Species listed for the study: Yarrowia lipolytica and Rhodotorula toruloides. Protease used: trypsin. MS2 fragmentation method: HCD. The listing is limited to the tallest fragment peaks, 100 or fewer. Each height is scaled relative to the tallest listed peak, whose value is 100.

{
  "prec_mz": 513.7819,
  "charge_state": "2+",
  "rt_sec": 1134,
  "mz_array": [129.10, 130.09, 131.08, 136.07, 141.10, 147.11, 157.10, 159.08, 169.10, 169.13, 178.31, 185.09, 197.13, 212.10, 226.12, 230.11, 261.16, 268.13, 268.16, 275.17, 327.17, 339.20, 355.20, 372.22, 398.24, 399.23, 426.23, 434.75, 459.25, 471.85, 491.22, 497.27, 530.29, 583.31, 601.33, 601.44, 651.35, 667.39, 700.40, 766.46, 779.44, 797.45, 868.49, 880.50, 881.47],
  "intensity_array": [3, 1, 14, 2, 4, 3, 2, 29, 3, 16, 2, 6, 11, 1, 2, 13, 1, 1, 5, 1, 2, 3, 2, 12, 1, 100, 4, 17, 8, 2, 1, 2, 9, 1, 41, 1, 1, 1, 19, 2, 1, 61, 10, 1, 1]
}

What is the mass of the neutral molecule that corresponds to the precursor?
1025.549 Da, the result of (m/z minus 1.00728) times 2.

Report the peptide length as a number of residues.
The peptide has 11 residues.

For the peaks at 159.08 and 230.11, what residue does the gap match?
The gap comes to 71.03. The residue that fits is alanine (A), residue mass 71.04.

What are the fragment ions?
147.11 → y1 +K
275.17 → y2 +Q
372.22 → y3 +P
459.25 → y4 +S
530.29 → y5 +A
601.33 → y6 +A
700.40 → y7 +V
797.45 → y8 +P
399.23 → y8++
868.49 → y9 +A
434.75 → y9++
159.08 → b2 +SA
230.11 → b3 +A
327.17 → b4 +P
426.23 → b5 +V
497.27 → b6 +A
129.10 → y1-H2O
130.09 → y1-NH3
355.20 → y3-NH3
583.31 → y6-H2O
779.44 → y8-H2O
212.10 → b3-H2O
131.08 → a2
398.24 → a5
141.10 → internal-AP-CO
157.10 → internal-SP-CO
169.10 → internal-AP
169.13 → internal-PV-CO
185.09 → internal-SP
197.13 → internal-PV
226.12 → internal-PQ
268.16 → internal-APV
339.20 → internal-AAPV

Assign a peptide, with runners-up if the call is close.
SAAPVAASPQK
Probability: 99%
Runners-up: -

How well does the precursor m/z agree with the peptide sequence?
The computed m/z is 513.7826; the error is therefore -1.3 ppm.

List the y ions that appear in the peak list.
y1, y2, y3, y4, y5, y6, y7, y8 and y9.

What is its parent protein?
Pre-mRNA polyadenylation factor Fip1 domain-containing protein (Rt10032_c02g0952, A0A511KAB3, Rhodotorula toruloides), residues 78 to 88 (not unique: other genes encoding it, 3).